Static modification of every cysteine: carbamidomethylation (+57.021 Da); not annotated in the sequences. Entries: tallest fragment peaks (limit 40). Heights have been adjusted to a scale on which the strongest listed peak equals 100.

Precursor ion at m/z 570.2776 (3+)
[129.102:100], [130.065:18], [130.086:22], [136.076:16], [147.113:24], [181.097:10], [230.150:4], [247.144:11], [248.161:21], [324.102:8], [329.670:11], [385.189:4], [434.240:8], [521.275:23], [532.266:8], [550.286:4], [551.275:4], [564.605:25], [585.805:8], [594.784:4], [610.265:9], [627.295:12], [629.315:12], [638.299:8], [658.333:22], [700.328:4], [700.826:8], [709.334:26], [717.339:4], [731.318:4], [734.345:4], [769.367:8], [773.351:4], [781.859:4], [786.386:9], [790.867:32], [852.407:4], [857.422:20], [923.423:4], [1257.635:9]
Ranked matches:
1. KYCSAK(+114.04)AQHSWTK (prob. 0.99)
Molecular formula: C74H113N23O22S
Theoretical neutral mass: 1707.8151 Da
Explained intensity: 86%
Protein: C3H1-type domain-containing protein (Zc3h7a, Q3UBH9)
Location: 728-740
Organism: Mus musculus
Measured neutral mass: 1707.811 Da
Residues the ladder does not order: none
Peak assignments: 147.113: y1, 248.161: y2, 434.240: y3, 521.275: y4, 658.333: y5, 329.670: y5(2+), 786.386: y6, 857.422: y7, 550.286: y8(2+), 585.805: y9(2+), 1257.635: y10, 629.315: y10(2+), 709.334: y11(2+), 790.867: y12(2+), 610.265: b5, 852.407: b6, 594.784: b9(2+), 638.299: b10(2+), 781.859: b12(2+), 129.102: y1-18, 130.086: y1-17, 230.150: y2-18, 769.367: y6-17, 385.189: y6-17(2+), 700.328: y11-18(2+), 700.826: y11-17(2+), 773.351: b12-17(2+), 564.605: parent-17(3+), 324.102: internal-YC, 136.076: Y immonium

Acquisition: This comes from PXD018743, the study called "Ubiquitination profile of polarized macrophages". Sampled organism(s): Mus musculus. The sample: material: macrophages; treatment: lipopolysaccharide; extract: K-ε-GG ubiquitin remnant peptide enrichment. Protease: trypsin. Tandem mass spectra were obtained on Q Exactive by means of HCD fragmentation.